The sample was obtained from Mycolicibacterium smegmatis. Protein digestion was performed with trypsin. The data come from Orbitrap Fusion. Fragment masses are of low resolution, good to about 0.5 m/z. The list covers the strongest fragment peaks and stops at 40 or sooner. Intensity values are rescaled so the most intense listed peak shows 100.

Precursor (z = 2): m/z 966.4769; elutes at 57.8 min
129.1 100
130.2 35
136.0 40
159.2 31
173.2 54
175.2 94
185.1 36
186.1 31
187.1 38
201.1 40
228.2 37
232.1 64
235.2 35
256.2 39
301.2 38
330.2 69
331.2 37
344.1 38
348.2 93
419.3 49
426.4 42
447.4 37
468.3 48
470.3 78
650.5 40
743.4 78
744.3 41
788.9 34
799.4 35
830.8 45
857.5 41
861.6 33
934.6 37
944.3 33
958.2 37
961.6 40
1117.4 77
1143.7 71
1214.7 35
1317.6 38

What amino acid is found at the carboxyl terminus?
R, arginine.

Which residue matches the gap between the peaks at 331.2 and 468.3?
The residue matching the gap of 137.1 is histidine (H), residue mass 137.1.

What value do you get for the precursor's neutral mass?
Taking the proton mass 1.00728 off the m/z and then multiplying by 2 gives 1930.939 Da.

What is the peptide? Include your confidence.
ISM(ox)VPASIGVC(cam)GFEHGVR
Match probability: 99%

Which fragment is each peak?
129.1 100 ?
130.2 35 ?
136.0 40 ?
159.2 31 ?
173.2 54 a2
175.2 94 y1
185.1 36 ?
186.1 31 ?
187.1 38 ?
201.1 40 b2
228.2 37 ?
232.1 64 ?
235.2 35 ?
256.2 39 y2-H2O
301.2 38 ?
330.2 69 b3-H2O
331.2 37 y3
344.1 38 ?
348.2 93 b3
419.3 49 ?
426.4 42 ?
447.4 37 ?
468.3 48 y4
470.3 78 ?
650.5 40 ?
743.4 78 y14²⁺
744.3 41 ?
788.9 34 ?
799.4 35 ?
830.8 45 ?
857.5 41 ?
861.6 33 ?
934.6 37 ?
944.3 33 ?
958.2 37 ?
961.6 40 ?
1117.4 77 y10
1143.7 71 ?
1214.7 35 ?
1317.6 38 y12

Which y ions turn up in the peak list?
y1, y3, y4, y10, y12 and y14.

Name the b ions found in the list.
b2 and b3.

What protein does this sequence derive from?
Phosphoglycerate mutase family protein (MSMEG_1926, A0QTQ4), residues 169 to 186.

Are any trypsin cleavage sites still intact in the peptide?
No site was missed.